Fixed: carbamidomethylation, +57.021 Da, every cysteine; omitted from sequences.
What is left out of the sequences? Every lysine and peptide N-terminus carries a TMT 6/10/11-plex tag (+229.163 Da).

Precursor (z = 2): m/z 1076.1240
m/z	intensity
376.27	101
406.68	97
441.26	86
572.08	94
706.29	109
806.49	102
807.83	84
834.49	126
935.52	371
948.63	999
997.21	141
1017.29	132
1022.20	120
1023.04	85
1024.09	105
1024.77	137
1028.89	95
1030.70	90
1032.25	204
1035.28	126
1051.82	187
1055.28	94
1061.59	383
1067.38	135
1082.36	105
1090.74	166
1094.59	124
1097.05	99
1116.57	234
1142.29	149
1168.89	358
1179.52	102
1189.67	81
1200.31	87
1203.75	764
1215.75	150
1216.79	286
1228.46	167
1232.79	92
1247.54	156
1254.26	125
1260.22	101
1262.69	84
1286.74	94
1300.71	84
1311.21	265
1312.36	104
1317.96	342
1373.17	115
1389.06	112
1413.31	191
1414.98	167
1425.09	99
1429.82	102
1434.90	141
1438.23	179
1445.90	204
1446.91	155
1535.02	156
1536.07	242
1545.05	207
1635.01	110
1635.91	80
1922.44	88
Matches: {"YTIVQQQIPSFLQK": "90%"}
Calculated mass: 2150.2505 Da
Matched intensity: 38%
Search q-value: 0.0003
Protein: Gamma-tubulin complex component 2 (TUBGCP2, Q9BSJ2)
Precursor neutral mass: 2150.233 Da
Order not fixed by the main ion series: Y1-I3, S10-F11, L12-Q13
Identified fragments:
376.27 y1
706.29 b4
806.49 a5
834.49 b5
948.63 y6
1061.59 y7
1067.38 precursor-H2O++
1090.74 b7
1189.67 y8
1203.75 b8
1300.71 b9
1317.96 y9
1445.90 y10
1446.91 y10 13C
1535.02 b11
1545.05 y11

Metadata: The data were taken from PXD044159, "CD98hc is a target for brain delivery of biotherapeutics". Sample species: Homo sapiens. Digested with trypsin. Spectra were recorded on Orbitrap Fusion using CID fragmentation. MS2 resolution: low (0.5 m/z tolerance).